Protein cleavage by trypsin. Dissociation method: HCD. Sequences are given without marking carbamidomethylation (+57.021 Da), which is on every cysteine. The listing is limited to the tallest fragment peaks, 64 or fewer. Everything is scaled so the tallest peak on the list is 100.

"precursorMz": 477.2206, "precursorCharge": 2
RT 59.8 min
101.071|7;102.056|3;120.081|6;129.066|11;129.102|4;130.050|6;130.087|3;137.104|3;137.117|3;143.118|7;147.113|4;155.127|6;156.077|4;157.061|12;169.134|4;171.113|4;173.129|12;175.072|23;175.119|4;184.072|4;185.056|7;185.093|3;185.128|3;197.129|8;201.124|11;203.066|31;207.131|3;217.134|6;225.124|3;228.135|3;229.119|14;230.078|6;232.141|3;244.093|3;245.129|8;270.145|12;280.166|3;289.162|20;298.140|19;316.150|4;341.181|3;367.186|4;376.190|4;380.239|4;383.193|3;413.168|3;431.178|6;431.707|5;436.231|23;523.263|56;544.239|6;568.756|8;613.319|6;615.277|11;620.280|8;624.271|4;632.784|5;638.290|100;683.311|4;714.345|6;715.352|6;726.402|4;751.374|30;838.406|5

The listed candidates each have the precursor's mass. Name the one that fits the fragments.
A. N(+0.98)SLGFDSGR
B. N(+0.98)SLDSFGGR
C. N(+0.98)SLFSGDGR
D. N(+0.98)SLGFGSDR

Choose B, N(+0.98)SLDSFGGR. Matched b and y ions by option: 8 for A, 12 for B, 8 for C and 7 for D.

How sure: 99%
Annotation:
m/z 120.081: Imm-F
m/z 173.129: int(SL-CO)
m/z 175.072: a2
m/z 175.119: y1
m/z 185.056: b2-H2O
m/z 201.124: int(SL)
m/z 203.066: b2
m/z 229.119: int(LD)
m/z 232.141: y2
m/z 289.162: y3
m/z 298.140: b3-H2O
m/z 316.150: b3
m/z 367.186: y7-H2O 2+
m/z 376.190: y7 2+
m/z 413.168: b4-H2O
m/z 431.178: b4
m/z 436.231: y4
m/z 523.263: y5
m/z 620.280: y6-H2O
m/z 638.290: y6
m/z 751.374: y7
m/z 838.406: y8